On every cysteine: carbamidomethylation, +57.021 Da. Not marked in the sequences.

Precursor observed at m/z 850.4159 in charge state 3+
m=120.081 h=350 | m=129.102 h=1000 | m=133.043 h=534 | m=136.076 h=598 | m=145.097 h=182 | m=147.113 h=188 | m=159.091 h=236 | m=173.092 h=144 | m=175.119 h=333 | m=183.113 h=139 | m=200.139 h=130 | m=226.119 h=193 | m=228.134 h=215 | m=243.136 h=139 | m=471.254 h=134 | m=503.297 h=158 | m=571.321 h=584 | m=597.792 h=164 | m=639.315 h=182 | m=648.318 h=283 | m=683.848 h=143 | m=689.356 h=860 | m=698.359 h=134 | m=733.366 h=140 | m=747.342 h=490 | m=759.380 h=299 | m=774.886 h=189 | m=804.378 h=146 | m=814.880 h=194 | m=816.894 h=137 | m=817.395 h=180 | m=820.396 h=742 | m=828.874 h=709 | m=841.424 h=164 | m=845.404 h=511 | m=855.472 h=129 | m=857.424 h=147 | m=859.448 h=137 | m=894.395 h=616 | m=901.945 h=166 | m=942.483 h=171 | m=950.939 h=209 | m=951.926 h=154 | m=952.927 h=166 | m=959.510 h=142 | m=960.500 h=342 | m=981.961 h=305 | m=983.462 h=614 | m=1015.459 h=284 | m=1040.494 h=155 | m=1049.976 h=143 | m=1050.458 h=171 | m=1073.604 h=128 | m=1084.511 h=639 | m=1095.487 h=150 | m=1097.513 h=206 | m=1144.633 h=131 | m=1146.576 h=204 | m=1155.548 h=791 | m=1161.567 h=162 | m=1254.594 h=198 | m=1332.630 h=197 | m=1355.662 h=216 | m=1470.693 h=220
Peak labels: 175.119 is y(1), 503.297 is y(4), 689.356 is y(6), 820.396 is y(7), 983.462 is y(8), 1084.511 is y(9), 1155.548 is y(10), 1254.594 is y(11), 1355.662 is y(12), 1470.693 is y(13), 804.378 is y(14)++, 1097.513 is y(19)++, 1161.567 is y(20)++, 228.134 is b(2), 471.254 is b(4), 942.483 is b(8), 597.792 is b(10)++, 648.318 is b(11)++, 733.366 is b(13)++, 639.315 is b(11)-H2O++, 774.886 is b(14)-H2O++, 950.939 is b(17)-NH3++, 1015.459 is b(18)-NH3++, 200.139 is a(2), 145.097 is int(AT-CO), 173.092 is int(AT), 243.136 is int(EI), 136.076 is immonium Y
Candidates: {"LNKDTQEIHDTVATYMGELQSR": "very high, 99%"}
Modifications: none | Chemical formula: C107H173N31O39S | Error: +1.2 ppm | Explained intensity: 46% | Bonds covered: 14 of 21 | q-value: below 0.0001 | Observed mass: 2548.226 Da | Residues the ladder does not order: L1-N2, T5-I8, G17-E18, L19-S21

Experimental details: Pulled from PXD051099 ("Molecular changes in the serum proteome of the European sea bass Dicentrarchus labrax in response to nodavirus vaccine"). In terms of species, the sample is from Dicentrarchus labrax. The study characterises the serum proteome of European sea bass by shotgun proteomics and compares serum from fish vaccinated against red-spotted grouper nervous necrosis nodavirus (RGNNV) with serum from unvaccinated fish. Sample conditions: material: blood serum. Digested with trypsin. The experiment used Orbitrap Exploris 480 as its mass spectrometer.